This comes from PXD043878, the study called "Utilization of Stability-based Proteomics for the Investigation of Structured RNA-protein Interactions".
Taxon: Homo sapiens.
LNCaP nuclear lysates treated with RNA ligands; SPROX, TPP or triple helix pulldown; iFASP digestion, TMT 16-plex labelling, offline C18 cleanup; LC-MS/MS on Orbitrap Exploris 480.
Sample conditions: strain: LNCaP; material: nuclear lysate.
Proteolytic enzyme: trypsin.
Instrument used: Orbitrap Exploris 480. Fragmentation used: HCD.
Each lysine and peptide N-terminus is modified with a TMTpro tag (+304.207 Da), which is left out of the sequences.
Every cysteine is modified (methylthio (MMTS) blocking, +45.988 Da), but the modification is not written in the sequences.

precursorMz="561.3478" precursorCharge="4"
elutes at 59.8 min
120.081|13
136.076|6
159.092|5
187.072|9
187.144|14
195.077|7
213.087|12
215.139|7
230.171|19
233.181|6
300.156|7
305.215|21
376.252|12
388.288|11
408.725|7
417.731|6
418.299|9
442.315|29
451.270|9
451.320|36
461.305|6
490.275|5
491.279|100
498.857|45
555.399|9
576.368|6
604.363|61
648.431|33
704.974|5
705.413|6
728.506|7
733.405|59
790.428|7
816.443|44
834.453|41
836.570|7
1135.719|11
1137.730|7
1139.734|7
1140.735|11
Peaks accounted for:
- y1+ +K, 451.320
- y2++ +K, 442.315
- y3++ +L, 498.857
- y4++ +I, 555.399
- y6++ +GE, 648.431
- y7++ +I, 704.974
- b1+ +A, 376.252
- b2+ +D, 491.279
- b3+ +I, 604.363
- b4+ +E, 733.405
- b5+ +T, 834.453
- b5-H2O+, 816.443
- a3+, 576.368
- a4+, 705.413
- internal GE, 187.072
- internal TI-CO, 187.144
- internal TI, 215.139
- internal IGE, 300.156
- cleaved tag, 305.215
First choice: ADIETIGEILKK
Conf.: 99%
Mods: only the fixed ones
Formula: C83[13C]21H179N17[15N]6O29
Share of listed intensity explained: 75%
From protein: Heterogeneous nuclear ribonucleoprotein K (HNRNPK, P61978)
Specificity: one end was not made by the enzyme
Order taken from the database: G7-E8